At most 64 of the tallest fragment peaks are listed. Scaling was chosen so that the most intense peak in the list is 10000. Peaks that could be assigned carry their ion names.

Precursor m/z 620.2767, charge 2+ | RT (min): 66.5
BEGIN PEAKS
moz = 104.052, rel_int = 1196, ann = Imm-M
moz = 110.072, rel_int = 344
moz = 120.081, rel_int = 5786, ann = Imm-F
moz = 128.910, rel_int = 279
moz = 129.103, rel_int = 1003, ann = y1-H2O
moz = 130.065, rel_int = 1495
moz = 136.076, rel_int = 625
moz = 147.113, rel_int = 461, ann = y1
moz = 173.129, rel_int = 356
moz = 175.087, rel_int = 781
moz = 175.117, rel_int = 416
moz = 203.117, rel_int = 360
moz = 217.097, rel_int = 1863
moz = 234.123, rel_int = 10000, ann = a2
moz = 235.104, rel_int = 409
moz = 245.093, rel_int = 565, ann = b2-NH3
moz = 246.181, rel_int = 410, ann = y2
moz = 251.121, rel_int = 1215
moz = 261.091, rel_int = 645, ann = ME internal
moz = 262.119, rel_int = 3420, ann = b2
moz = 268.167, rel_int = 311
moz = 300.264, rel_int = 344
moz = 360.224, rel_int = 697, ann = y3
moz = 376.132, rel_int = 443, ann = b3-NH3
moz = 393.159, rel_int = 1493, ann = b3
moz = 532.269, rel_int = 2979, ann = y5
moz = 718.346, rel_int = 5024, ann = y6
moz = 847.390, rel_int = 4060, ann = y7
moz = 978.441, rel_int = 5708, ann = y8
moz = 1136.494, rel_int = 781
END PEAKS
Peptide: NFMEWGDNVK
Match confidence: firm, 99%
Other contenders: nothing close
Formula: C55H78N14O17S; Theoretical neutral mass: 1238.5390 Da; Error: -0.1 ppm; Stretches of unproven order: N1-F2, G6-D7

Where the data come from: In terms of species, the sample is from Drosophila melanogaster. Recorded for this sample: strain: w1118; material: sperm from seminal vesicles; time: 7 days old; medium: cornmeal medium. Proteins were cut into peptides with trypsin. The mass spectrometer used for acquisition was Q Exactive.